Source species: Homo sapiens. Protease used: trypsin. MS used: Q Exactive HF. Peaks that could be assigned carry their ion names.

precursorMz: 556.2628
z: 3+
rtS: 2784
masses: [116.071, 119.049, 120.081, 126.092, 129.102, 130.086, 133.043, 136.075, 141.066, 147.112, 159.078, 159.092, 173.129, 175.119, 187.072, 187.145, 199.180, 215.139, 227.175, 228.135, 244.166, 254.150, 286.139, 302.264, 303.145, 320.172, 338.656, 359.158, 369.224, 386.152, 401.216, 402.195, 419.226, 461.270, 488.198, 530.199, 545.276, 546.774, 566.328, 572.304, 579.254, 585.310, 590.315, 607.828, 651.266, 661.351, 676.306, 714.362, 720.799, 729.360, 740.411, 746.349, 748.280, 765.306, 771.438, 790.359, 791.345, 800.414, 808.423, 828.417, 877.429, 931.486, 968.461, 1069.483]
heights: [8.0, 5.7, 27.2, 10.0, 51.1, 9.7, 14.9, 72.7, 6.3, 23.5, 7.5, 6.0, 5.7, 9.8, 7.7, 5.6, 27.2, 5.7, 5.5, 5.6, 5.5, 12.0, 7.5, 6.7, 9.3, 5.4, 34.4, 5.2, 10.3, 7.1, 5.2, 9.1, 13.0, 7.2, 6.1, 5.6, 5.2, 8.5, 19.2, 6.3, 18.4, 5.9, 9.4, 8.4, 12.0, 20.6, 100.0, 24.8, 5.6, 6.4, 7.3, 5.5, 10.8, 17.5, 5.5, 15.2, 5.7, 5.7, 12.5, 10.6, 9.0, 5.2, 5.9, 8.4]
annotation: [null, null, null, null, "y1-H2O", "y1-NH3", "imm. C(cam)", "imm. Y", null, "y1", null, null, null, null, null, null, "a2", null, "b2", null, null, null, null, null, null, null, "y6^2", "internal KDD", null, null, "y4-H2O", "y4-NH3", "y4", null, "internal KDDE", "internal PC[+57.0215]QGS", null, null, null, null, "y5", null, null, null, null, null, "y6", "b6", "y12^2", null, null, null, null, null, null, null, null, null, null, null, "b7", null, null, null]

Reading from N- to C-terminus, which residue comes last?
Residue: lysine (K).

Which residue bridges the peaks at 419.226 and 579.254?
Taking the difference yields 160.028, in agreement with cysteine (C) with carbamidomethylation, residue mass 160.031.

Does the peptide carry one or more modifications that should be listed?
Yes, it bears carbamidomethylation on C10.

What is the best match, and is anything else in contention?
1. LIKDDEYNPC[+57.0215]QGSK	high